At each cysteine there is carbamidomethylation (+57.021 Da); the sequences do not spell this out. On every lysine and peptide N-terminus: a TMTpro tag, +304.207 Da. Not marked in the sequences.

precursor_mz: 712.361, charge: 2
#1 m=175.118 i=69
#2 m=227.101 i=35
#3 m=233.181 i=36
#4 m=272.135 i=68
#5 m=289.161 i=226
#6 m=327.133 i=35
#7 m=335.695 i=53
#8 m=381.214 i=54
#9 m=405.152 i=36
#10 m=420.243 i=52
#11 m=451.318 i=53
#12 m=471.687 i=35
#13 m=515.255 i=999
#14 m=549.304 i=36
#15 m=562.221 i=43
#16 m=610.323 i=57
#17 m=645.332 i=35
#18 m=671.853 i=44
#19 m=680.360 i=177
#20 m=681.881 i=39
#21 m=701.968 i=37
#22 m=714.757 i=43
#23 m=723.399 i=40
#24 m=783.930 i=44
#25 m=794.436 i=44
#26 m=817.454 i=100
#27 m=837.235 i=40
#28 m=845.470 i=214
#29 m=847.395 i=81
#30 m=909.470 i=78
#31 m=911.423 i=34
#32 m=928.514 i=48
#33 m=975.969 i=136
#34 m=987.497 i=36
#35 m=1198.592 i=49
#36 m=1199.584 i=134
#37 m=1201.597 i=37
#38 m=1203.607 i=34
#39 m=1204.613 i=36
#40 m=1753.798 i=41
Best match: SM[+15.9949]ALADPENR
How sure: confident, 99%
PTMs: oxidation on M2; Elemental formula: C52[13C]7H99N15[15N]2O21S; Calculated monoisotopic mass: 1422.7098 Da; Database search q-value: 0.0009
What each peak is: 175.118: y(1); 227.101: internal PE; 272.135: y(2)-NH3; 289.161: y(2); 515.255: y(4); 610.323: b(3); 680.360: prec-CH4SO^2+; 723.399: b(4); 794.436: b(5); 845.470: b(6)-CH4SO; 909.470: b(6)

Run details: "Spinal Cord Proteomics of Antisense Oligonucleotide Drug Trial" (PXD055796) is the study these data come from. In terms of species, the sample is from Homo sapiens. Sample conditions: run type: fraction series; material: spinal cord tissue; extract: high-pH reversed-phase peptide fraction; fraction: 43. Proteins were subjected to digestion with trypsin. The instrument was Orbitrap Astral, and the fragmentation method was HCD.